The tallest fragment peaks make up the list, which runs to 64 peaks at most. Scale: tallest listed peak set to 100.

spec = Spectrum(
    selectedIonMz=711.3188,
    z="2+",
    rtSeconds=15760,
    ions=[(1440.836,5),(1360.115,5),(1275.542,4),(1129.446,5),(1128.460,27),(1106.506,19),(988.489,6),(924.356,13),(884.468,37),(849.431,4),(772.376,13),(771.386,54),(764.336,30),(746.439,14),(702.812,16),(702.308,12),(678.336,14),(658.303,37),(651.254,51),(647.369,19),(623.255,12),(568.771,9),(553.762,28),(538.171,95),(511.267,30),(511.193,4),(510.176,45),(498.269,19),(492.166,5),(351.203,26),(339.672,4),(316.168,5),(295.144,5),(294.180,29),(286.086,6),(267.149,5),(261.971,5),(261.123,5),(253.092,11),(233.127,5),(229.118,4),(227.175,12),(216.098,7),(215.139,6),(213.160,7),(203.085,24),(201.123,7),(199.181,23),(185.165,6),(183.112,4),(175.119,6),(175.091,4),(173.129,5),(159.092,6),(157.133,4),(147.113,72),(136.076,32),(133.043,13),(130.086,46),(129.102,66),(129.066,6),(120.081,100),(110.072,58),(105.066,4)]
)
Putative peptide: C(pyrocam)AADHIIC(cam)FGFK (confidence 70%)
Observed mass: 1420.623 Da
Peak assignments:
147.113 → y1
294.180 → y2
351.203 → y3
498.269 → y4
658.303 → y5
771.386 → y6
884.468 → y7
511.267 → y8 2+
286.086 → b3
538.171 → b5
651.254 → b6
764.336 → b7
1128.460 → b10
129.102 → y1-H2O
130.086 → y1-NH3
510.176 → a5
702.308 → precursor-H2O 2+
702.812 → precursor-NH3 2+
199.181 → int. II-CO
227.175 → int. II
253.092 → int. DH
110.072 → H immonium
120.081 → F immonium
133.043 → C(cam) immonium

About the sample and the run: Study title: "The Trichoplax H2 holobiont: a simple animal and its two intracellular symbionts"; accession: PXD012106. Source organism: Trichoplax sp. H2. The sample: material: whole animals. The digestion used trypsin. Instrument used: Q Exactive. Fragmentation used: HCD.